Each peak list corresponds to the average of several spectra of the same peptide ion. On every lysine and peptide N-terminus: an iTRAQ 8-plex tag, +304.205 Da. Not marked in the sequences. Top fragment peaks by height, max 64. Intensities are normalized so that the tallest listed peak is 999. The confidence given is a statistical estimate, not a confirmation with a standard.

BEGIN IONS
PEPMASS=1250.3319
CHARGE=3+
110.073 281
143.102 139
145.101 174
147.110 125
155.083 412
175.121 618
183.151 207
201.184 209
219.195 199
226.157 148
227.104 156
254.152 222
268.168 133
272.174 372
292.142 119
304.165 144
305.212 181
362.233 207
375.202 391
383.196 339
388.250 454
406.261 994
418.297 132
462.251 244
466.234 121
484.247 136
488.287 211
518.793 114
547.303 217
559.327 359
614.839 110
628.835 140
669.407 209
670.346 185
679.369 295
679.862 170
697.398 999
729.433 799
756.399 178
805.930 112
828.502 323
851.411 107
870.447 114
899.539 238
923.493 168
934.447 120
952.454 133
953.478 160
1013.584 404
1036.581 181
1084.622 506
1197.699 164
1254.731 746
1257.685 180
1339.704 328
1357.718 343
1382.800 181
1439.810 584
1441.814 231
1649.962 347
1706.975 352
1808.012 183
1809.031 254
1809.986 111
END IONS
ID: TPGHPEIGYTPGVETTTGPLGQGLANAVGLAIAER
Certainty: 0.99
Modified residues: only the fixed ones
Bonds covered: 27 of 34
Protein: Transketolase 2 (tktB, P33570)
Taxon: Escherichia coli
Residues the ladder does not order: P2-H4, P5-E6, P11-G12, P19-L20, G29-L30
Peaks accounted for:
175.121 y(1)
304.165 y(2)
375.202 y(3)
488.287 y(4)
559.327 y(5)
729.433 y(7)
828.502 y(8)
899.539 y(9)
1013.584 y(10)
1084.622 y(11)
1197.699 y(12)
1254.731 y(13)
1382.800 y(14)
1439.810 y(15)
1649.962 y(17)
1706.975 y(18)
1808.012 y(19)
406.261 b(1)
697.398 b(4)
923.493 b(6)
462.251 b(6)++
1036.581 b(7)
518.793 b(7)++
547.303 b(8)++
628.835 b(9)++
1357.718 b(10)
679.369 b(10)++
756.399 b(12)++
805.930 b(13)++
870.447 b(14)++
1339.704 b(10)-H2O
670.346 b(10)-H2O++
669.407 a(4)
155.083 internal PG
227.104 internal PE
254.152 internal PGV
268.168 internal GPL
292.142 internal PGH
383.196 internal PGVE
484.247 internal PGVET
110.073 imm(H)
305.212 tag ion
679.862 b(10)++ iso1
1809.031 y(19) iso1

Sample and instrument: Organism: Escherichia coli. Fragmentation = HCD.